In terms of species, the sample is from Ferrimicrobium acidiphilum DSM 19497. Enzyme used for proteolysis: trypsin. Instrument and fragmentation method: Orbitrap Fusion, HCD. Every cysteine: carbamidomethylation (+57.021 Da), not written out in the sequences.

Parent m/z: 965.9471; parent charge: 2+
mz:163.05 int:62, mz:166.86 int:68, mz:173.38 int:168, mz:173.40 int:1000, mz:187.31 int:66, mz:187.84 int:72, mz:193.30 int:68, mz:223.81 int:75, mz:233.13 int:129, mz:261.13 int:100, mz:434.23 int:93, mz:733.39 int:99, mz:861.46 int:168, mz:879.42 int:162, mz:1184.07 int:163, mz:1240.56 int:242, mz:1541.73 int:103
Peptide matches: {"M[+15.9949]IETTVETMYAAVDANR": "90%"}
PTMs: oxidation on M1; Molecular formula: C80H131N21O30S2; Precursor mass error: -0.8 ppm; Protein match: AAA ATPase forming ring-shaped complexes (mpa, A0A0D8FXC0); Organism: Ferrimicrobium acidiphilum; Observed mass: 1929.880 Da; Order taken from the database: M1-I2, T4-V6, E7-M9, Y10-R17
Assigned peaks:
- 233.13: a2
- 261.13: b2
- 879.42: y8
- 1240.56: y11
- 1541.73: y14